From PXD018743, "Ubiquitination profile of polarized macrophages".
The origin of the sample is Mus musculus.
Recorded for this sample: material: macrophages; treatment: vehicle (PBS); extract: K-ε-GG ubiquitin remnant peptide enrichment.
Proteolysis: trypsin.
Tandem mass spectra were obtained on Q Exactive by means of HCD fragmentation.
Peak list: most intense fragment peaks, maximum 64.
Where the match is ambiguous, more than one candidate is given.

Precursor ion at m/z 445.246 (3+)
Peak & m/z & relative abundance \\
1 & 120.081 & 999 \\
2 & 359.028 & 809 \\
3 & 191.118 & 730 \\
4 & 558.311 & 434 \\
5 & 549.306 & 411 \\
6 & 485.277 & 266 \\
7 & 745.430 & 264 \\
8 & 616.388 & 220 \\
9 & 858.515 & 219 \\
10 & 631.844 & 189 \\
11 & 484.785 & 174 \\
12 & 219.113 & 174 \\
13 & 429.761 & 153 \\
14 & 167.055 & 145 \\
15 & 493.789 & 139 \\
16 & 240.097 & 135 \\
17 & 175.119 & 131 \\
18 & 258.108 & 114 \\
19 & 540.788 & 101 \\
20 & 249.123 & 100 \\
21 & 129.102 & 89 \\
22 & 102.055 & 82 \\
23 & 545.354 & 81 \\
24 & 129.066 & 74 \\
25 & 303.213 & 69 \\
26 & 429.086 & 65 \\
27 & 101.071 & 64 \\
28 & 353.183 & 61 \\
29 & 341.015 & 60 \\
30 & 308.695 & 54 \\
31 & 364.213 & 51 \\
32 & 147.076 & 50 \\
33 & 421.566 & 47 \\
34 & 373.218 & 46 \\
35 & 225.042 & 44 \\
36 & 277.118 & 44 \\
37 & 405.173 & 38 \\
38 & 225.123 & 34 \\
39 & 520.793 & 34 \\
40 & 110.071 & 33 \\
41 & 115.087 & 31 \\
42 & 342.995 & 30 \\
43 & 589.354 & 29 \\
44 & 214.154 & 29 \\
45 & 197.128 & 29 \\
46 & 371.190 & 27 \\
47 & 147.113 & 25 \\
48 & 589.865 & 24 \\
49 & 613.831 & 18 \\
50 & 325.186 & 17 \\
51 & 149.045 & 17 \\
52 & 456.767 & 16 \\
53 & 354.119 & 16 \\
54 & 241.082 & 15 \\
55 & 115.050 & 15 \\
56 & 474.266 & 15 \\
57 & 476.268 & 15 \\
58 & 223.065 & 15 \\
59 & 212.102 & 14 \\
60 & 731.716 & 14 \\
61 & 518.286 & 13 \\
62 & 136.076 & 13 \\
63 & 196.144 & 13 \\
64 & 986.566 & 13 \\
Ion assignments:
y1 +R 175.12
y2 +K 303.21
y3 +K(+114.04) 545.35
y4 +A 616.39
y4++ 308.70
y5 +E 745.43
y5++ 373.22
y6 +L 858.52
y6++ 429.76
y7 +Q 986.57
y7++ 493.79
y8++ +E 558.31
y9++ +F 631.84
y9+++ 421.57
b2 +AF 219.11
y5-H2O++ 364.21
y7-H2O++ 484.79
y7-NH3++ 485.28
y8-H2O++ 549.31
a2 191.12
internal EQ-H2O 240.10
internal FE-CO 249.12
internal EQ 258.11
internal FE 277.12
internal EQL-H2O 353.18
internal EQL 371.19
internal FEQ 405.17
immonium Q 101.07
immonium E 102.06
immonium F 120.08
Best candidate: AFEQLEAK(+114.04)KR
Conf.: 0.98
Competing matches: none
PTMs: a diglycine remnant of ubiquitin on K8
Chemical formula: C58H96N18O18
Intensity explained: 74%
Bond coverage: 9 of 9
Protein: Outer kinetochore KNL1 complex subunit ZWINT (Zwint, Q9CQU5)
Species: Mus musculus
Observed mass: 1332.716 Da